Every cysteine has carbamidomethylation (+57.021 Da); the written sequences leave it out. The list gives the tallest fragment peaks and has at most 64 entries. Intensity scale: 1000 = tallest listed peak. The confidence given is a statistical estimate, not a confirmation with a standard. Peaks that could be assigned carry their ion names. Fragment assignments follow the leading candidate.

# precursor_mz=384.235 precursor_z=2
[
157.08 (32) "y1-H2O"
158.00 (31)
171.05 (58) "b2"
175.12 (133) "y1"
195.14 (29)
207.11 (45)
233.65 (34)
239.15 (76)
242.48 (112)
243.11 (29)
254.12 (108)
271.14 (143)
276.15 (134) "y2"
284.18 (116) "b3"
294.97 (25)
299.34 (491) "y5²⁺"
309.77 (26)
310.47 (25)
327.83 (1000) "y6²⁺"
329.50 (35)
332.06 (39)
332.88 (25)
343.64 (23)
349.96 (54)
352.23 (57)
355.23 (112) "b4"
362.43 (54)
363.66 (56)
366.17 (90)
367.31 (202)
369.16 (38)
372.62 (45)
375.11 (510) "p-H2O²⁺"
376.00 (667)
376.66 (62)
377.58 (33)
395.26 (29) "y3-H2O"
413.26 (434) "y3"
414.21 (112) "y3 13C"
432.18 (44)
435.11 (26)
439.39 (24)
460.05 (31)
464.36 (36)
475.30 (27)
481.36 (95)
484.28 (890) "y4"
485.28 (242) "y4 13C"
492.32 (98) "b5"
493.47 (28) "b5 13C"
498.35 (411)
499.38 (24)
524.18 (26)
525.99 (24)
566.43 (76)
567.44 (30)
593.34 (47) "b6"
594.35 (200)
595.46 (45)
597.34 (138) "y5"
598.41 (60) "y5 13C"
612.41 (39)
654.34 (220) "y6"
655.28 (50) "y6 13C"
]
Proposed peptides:
- LGIAHTR - 0.99
Modifications: none
Formula: C33H58N12O9
Calculated mass: 766.4450 Da
Share of listed intensity explained: 60%
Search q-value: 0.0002
Observed mass: 766.455 Da
Residues whose order the peaks leave open: none

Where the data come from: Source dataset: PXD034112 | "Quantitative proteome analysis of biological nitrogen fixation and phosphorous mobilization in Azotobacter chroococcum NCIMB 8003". Cells washed in phosphate buffer, sonicated, proteins precipitated with 2D Clean-Up kit, resuspended in urea buffer; label-free LC-MS/MS on Orbitrap Fusion. Digestion: trypsin. Recorded with CID fragmentation (instrument: Orbitrap Fusion). Expect fragment mass errors of up to 0.5 m/z.